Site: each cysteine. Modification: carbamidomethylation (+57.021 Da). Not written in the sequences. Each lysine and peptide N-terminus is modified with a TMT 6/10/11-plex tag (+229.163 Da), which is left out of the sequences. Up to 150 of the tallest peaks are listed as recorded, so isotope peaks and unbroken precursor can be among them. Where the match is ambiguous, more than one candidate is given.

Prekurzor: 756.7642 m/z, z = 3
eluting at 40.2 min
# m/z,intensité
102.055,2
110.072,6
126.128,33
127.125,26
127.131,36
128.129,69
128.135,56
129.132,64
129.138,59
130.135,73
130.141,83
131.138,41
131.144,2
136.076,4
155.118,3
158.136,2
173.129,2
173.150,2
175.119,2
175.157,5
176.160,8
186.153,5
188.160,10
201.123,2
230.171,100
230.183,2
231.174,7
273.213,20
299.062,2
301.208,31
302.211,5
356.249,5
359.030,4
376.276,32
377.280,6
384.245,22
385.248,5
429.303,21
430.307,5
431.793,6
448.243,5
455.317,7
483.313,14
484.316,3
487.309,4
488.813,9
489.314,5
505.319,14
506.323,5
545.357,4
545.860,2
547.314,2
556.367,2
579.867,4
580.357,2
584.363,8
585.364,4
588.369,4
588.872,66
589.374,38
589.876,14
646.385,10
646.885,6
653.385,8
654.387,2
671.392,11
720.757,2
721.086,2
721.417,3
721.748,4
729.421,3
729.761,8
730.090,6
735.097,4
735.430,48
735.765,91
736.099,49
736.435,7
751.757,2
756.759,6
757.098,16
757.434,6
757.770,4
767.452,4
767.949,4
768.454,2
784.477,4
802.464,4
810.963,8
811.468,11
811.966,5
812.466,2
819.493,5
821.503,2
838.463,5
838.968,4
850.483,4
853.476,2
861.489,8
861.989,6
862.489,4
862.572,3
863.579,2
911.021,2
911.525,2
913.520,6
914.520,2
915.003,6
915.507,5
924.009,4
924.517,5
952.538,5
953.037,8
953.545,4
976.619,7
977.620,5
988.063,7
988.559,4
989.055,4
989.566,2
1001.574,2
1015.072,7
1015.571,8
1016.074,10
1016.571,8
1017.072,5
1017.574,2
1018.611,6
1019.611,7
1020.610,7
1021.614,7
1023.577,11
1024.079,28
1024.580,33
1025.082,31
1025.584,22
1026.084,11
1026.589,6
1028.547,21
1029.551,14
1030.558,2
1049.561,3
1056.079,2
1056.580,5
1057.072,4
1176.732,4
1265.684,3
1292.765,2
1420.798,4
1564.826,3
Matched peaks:
ion	m/z
y1	376.276
y2	505.319
y3	862.572
y3(2+)	431.793
y4	976.619
y4(2+)	488.813
y5(2+)	545.357
y6	1176.732
y6(2+)	588.872
y7(2+)	646.385
y8	1420.798
y9(2+)	767.452
y10(2+)	810.963
y11(2+)	861.489
y12(2+)	911.021
b1	301.208
b2	448.243
b3	547.314
y2-H2O	487.309
y6-H2O(2+)	579.867
y6-NH3(2+)	580.357
b2-CH4SO	384.245
b3-CH4SO	483.313
b4-CH4SO	584.363
b5-CH4SO	671.392
b6-CH4SO	784.477
b7-CH4SO	913.520
b8-CH4SO	1028.547
a1	273.213
prec-CH4SO(3+)	735.430
prec(3+)	756.759
E immonium	102.055
tag ion	230.171
reporter ion	126.128
reporter ion	127.125
reporter ion	127.131
reporter ion	128.129
reporter ion	128.135
reporter ion	129.132
reporter ion	129.138
reporter ion	130.135
reporter ion	130.141
reporter ion	131.138
reporter ion	131.144
tag ion+i	231.174
b1+i	302.211
y1+i	377.280
b2-CH4SO+i	385.248
b3-CH4SO+i	484.316
y4(2+)+i	489.314
y2+i	506.323
y5(2+)+i	545.860
b4-CH4SO+i	585.364
y6(2+)+i	589.374
y6(2+)+2i	589.876
y7(2+)+i	646.885
prec-CH4SO(3+)+i	735.765
prec-CH4SO(3+)+2i	736.099
prec-CH4SO(3+)+3i	736.435
prec(3+)+i	757.098
prec(3+)+2i	757.434
prec(3+)+3i	757.770
y9(2+)+i	767.949
y9(2+)+2i	768.454
y10(2+)+i	811.468
y10(2+)+2i	811.966
y10(2+)+3i	812.466
y11(2+)+i	861.989
y11(2+)+2i	862.489
y3+i	863.579
y12(2+)+i	911.525
b7-CH4SO+i	914.520
y4+i	977.620
b8-CH4SO+i	1029.551
b8-CH4SO+2i	1030.558
Possible peptides:
  AM(+15.99)VTSLEDSLNKEK: almost certain
Modified residues: oxidation on M2; Chemical formula: C89[13C]12H173N20[15N]3O32S; Taxon: Mus musculus; Order taken from the database: none

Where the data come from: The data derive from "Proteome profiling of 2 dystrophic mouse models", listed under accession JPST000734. The biological material was derived from Mus musculus. Recorded for this sample: strain: C57BL/6 background; material: tibialis anterior muscle; health: mixed: healthy and Duchenne muscular dystrophy models; time: 80 weeks of age; multiplexed genotypes: wild type, mdx, mdx52 (3 mice each); fraction: IEF fraction 66. The digest was prepared with trypsin. Acquisition details: instrument Q Exactive, fragmentation HCD.